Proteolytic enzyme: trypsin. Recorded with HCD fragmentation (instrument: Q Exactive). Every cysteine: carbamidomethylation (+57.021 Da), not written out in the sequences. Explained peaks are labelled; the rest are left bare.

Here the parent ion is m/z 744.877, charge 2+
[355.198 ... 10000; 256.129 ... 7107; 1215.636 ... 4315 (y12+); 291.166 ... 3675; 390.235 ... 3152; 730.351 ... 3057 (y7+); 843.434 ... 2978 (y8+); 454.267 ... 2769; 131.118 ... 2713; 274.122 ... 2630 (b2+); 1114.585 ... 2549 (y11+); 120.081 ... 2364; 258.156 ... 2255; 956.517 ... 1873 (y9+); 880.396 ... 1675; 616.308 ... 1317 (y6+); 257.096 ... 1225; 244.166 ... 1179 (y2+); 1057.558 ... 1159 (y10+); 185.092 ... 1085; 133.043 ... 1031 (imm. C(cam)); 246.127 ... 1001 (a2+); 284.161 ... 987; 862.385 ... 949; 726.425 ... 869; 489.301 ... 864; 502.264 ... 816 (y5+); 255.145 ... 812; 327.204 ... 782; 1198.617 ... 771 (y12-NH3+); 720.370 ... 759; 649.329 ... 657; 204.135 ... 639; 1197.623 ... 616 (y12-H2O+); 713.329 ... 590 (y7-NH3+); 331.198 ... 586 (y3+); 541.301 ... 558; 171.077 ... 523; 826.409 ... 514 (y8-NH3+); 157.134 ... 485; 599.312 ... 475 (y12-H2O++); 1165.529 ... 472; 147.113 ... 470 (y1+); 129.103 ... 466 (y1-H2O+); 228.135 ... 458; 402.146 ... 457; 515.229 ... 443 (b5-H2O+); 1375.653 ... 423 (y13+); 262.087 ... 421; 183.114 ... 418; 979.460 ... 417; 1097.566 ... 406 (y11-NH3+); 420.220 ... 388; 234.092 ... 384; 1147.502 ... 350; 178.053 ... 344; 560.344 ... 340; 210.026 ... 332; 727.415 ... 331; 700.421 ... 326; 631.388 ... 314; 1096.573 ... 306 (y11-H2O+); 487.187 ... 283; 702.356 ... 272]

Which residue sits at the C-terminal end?
K, lysine.

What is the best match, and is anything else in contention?
ICTGTLLNNGNSPK [0.99]

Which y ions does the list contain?
y1, y2, y3, y5, y6, y7, y8, y9, y10, y11, y12 and y13.

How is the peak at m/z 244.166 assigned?
Assignment for m/z 244.166: y2+, i.e. the last 2 residues (PK), charge 1+.

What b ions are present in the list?
b2.

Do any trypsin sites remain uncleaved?
Count: 0.